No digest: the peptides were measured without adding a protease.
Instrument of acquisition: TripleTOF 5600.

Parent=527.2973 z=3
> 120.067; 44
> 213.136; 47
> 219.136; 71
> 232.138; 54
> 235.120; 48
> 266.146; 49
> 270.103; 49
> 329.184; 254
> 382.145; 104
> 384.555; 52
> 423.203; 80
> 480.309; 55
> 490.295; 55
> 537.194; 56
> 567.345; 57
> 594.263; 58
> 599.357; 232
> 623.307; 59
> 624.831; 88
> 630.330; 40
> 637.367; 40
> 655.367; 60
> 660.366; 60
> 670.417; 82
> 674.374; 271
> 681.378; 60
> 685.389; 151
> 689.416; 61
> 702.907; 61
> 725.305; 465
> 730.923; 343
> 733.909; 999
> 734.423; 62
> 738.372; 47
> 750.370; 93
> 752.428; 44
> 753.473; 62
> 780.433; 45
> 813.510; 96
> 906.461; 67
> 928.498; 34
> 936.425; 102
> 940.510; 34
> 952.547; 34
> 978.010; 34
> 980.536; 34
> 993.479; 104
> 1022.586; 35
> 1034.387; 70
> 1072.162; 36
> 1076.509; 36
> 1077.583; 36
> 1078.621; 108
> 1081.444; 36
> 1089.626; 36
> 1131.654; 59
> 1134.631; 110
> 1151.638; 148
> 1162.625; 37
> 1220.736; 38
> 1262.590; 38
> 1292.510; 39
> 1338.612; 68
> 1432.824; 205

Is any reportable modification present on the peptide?
No.

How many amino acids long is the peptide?
Length: 14 residues.

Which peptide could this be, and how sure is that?
IPGDLRDLRVEPVT, 0.99

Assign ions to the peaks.
120.067 = y1 +T, 219.136 = y2 +V, 599.357 = y10^2, 685.389 = y12^2 +GD, 733.909 = y13^2 +P, 681.378 = b12^2, 730.923 = b13^2 +V, 734.423 = y13^2 M+1

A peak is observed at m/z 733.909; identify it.
For m/z 733.909, the assignment is y13^2: the last 13 residues (PGDLRDLRVEPVT), charge 2+.

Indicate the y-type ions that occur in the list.
y1, y2, y10, y12 and y13.

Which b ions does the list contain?
b12 and b13.